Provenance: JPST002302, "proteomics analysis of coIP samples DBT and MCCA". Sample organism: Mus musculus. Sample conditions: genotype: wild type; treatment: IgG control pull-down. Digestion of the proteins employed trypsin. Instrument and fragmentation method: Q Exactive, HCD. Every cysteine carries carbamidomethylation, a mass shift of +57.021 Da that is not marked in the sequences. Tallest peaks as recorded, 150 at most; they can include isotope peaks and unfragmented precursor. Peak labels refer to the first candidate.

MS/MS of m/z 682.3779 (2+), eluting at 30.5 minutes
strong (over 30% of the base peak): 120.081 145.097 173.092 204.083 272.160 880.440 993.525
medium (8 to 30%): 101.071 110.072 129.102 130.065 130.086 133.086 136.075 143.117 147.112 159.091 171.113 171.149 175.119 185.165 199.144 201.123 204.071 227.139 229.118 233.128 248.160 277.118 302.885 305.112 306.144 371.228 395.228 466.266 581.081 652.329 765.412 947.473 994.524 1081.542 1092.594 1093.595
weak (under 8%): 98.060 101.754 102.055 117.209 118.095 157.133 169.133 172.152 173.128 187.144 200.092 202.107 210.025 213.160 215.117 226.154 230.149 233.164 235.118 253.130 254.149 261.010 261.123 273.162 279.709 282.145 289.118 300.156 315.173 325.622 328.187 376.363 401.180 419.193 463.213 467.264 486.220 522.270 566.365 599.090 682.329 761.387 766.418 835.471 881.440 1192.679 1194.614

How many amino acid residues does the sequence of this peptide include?
Length: 13 residues.

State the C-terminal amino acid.
Lysine, symbol K.

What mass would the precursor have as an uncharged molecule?
1362.741 Da, where the mass equals 2 times (m/z − 1.00728).

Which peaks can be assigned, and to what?
y1 +K 147.112
y2 +T 248.160
y3 +F 395.228
y4 +A 466.266
y6 +GE 652.329
y7 +L 765.412
y8 +D 880.440
y9 +I 993.525
y10 +V 1092.594
b2 +TA 173.092
b3 +V 272.160
b4 +V 371.228
y1-H2O 129.102
y1-NH3 130.086
y2-H2O 230.149
b3-H2O 254.149
a2 145.097
internal-AV-CO 143.117
internal-AV 171.113
internal-VV-CO 171.149
internal-VI-CO 185.165
internal-VV 199.144
internal-ID-CO 201.123
internal-VI 213.160
internal-ID 229.118
internal-LGE-H2O 282.145
internal-LGE 300.156
internal-VID 328.187
imm E 102.055
imm F 120.081
internal-VV-CO isotope 172.152
b3 isotope 273.162
y4 isotope 467.264
y7 isotope 766.418
y8 isotope 881.440
y9 isotope 994.524
y10 isotope 1093.595

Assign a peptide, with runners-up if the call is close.
  TAVVIDLGEAFTK: 0.99

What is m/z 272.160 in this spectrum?
The peak at m/z 272.160 is the ion b3, which here means the first 3 residues (TAV), charge 1+.